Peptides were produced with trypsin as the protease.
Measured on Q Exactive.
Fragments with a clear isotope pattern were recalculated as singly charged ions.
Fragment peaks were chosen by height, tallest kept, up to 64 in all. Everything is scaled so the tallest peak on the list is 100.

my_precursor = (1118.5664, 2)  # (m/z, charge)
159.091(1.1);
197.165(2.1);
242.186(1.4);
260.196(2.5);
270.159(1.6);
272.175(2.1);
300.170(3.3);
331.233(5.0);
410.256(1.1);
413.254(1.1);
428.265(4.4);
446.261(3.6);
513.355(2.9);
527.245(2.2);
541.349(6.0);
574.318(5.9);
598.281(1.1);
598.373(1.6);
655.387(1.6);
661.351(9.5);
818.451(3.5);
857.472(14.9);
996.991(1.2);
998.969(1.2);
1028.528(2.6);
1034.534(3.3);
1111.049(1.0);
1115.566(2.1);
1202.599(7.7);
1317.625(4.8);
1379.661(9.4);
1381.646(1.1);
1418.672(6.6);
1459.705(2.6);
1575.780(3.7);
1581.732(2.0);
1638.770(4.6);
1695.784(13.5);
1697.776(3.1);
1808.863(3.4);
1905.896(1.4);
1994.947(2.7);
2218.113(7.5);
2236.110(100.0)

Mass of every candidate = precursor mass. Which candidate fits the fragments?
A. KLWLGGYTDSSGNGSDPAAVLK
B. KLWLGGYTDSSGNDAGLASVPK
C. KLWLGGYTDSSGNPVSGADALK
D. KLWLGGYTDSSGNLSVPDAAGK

Selected: C, KLWLGGYTDSSGNPVSGADALK.

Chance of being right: 99%
Fragment annotation:
260.196,y2
331.233,y3
446.261,y4
574.318,y6
661.351,y7
857.472,y9
1028.528,y11
1115.566,y12
1202.599,y13
1317.625,y14
1418.672,y15
1581.732,y16
1638.770,y17
1695.784,y18
1808.863,y19
1994.947,y20
242.186,b2
428.265,b3
541.349,b4
598.373,b5
655.387,b6
818.451,b7
1034.534,b9
1379.661,b13
1575.780,b15
1905.896,b19
410.256,b3-18
513.355,a4
2236.110,prec
272.175,int(LW-28)
300.170,int(LW)
413.254,int(LWL)
527.245,int(PVSGAD)
159.091,Imm-W